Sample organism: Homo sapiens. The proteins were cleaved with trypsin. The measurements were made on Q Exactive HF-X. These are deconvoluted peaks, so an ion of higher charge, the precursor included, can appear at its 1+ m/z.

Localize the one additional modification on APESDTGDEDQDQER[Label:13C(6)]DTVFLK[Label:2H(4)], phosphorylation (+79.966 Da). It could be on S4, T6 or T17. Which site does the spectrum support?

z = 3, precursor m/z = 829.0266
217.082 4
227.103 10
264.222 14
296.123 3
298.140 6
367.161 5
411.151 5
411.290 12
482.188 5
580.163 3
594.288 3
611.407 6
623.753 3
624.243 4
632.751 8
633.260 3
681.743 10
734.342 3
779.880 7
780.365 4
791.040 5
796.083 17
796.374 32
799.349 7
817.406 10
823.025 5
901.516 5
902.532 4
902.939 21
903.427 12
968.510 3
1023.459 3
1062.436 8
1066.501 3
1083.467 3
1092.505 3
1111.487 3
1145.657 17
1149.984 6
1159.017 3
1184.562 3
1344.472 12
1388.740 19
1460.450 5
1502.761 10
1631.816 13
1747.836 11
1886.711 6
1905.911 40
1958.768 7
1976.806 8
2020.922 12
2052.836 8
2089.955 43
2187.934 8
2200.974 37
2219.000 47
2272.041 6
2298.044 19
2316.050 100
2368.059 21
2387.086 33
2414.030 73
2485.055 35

For b5 at 580.163, y16 at 1905.911 and y17 at 2020.922, S4 gives a match and placement on T6 gives none. It is S4, and not T17, that fits y15 2+ at 902.939, y11 at 1388.740 and y16 at 1905.911. APES[Phospho]DTGDEDQDQER[Label:13C(6)]DTVFLK[Label:2H(4)], with S4 as the site.

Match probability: 0.98
Interpreted peaks:
y2 264.222
y3 411.290
y5 611.407
y9 1145.657
y11 1388.740
y14 1747.836
y15 2+ 902.939
y16 1905.911
y17 2020.922
y18 2187.934
y20 2414.030
b3 298.140
b5 580.163
y18-H3PO4 2089.955
y19-H3PO4 2219.000
y19-H2O 2+ 1149.984
y20-H3PO4 2316.050
b4-H3PO4 367.161
b5-H3PO4 482.188
b18-H3PO4 1976.806
b19-H3PO4 2+ 1062.436
p-H3PO4 3+ 796.374
p-H2O 3+ 823.025
p 2485.055
DT internal 217.082
PE internal 227.103